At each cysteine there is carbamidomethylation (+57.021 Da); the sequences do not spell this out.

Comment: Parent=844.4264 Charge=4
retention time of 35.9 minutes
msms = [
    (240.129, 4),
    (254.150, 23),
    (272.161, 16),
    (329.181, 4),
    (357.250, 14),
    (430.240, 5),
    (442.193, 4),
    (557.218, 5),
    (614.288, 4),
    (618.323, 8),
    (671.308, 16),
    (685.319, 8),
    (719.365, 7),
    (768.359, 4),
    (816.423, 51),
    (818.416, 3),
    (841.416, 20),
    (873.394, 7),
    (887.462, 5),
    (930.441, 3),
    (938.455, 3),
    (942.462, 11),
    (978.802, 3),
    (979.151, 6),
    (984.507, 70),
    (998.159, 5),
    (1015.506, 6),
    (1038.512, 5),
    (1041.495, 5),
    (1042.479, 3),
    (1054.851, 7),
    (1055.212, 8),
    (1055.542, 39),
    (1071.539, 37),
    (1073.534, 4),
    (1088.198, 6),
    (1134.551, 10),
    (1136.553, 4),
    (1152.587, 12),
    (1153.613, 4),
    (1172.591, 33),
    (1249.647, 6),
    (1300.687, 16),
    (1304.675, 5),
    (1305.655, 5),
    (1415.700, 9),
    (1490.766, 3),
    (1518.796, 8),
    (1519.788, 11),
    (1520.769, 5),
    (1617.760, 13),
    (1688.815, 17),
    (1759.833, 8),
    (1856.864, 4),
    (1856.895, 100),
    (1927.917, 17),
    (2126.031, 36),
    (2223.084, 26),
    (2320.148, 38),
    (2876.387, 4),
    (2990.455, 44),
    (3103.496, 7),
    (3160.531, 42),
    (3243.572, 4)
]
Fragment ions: 1856.895 = y19, 984.507 = y10, 816.423 = y8, 2990.455 = y31, 3160.531 = y33, 1055.542 = b11, 2320.148 = y24, 1071.539 = y11, 2126.031 = y22, 1172.591 = y12, 2223.084 = y23, 254.150 = b3-H2O, 1688.815 = y17, 1927.917 = y20, 1300.687 = y13, 272.161 = b3, 1617.760 = y16, 1152.587 = b12, 1519.788 = b16 13C, 1415.700 = y14, 618.323 = y6, 1759.833 = y18, 1518.796 = b16, 719.365 = y7, 3103.496 = b33, 1249.647 = b13, 557.218 = internal PAASDD, 887.462 = y9, 430.240 = y4, 1038.512 = b11-NH3, 2876.387 = y29, 329.181 = internal TGLG, 442.193 = internal PAASD, 3243.572 = y34-H2O
Matches: {"ITGLGGGVERDPPPTAPAASDDKTSPAPTSTSAPR": "very strong, 99%"}
Formula: C142H232N42O53
Calculated mass: 3373.6750 Da
Matched intensity: 79%
Organism: Sordaria macrospora
Observed mass: 3373.676 Da
Order taken from the database: I1-T2, G7-D11, P14-T15, S20-D21, S30-T31, S32-A33, P34-R35

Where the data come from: The sample derives from Sordaria macrospora. Recorded for this sample: strain: R19027 (wild type); genotype: wild type; genome: PRJNA391581; material: mycelium; time: 7 days; medium: BMM liquid medium; method: trypsin digestion, pH 8. The sample was digested using trypsin.